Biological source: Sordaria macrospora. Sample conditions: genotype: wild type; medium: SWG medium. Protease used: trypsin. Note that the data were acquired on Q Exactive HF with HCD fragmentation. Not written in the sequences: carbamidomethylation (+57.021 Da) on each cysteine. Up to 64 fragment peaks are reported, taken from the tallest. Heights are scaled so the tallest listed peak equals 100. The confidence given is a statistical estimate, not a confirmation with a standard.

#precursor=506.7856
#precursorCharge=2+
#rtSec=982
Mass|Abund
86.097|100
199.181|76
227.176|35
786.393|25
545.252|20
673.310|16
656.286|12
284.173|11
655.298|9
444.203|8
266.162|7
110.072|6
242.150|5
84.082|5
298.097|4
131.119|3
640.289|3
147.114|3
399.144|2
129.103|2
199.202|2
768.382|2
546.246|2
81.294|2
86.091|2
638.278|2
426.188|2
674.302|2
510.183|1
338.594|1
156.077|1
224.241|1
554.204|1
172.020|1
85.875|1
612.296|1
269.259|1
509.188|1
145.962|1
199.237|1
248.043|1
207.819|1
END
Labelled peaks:
mz,ion
147.114,y1
284.173,y2
444.203,y3
545.252,y4
673.310,y5
786.393,y6
227.176,b2
129.103,y1-H2O
266.162,y2-H2O
655.298,y5-H2O
656.286,y5-NH3
768.382,y6-H2O
199.181,a2
242.150,internal-IQ
298.097,internal-CH
399.144,internal-TCH
84.082,imm. K-NH3
86.097,imm. L/I
110.072,imm. H
Peptide call: LLIQTCHK, probability 99%
Formula: C44H77N13O12S
Theoretical neutral mass: 1011.5535 Da
Precursor mass error: +3.1 ppm
Share of listed intensity explained: 91%
Bond coverage: 6 of 7